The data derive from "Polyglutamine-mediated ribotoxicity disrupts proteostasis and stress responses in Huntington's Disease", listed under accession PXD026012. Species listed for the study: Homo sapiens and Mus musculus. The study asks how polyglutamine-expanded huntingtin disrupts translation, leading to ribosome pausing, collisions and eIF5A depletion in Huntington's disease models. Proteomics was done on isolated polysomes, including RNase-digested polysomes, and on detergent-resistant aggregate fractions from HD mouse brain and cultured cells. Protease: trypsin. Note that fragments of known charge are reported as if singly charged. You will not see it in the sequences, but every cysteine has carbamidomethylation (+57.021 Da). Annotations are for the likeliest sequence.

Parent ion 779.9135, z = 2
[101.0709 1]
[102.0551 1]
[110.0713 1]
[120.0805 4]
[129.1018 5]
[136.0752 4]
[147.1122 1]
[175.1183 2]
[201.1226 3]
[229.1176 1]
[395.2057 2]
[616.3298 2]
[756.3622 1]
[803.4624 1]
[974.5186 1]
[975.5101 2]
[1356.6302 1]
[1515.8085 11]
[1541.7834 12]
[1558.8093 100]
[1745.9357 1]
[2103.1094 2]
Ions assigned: 175.1183 is y1 | 803.4624 is y7 | 756.3622 is b6 | 1558.8093 is p | 102.0551 is imm. E
What it could be: {"[Carbamyl]-NLRDVDEVSSLLR": "30%"}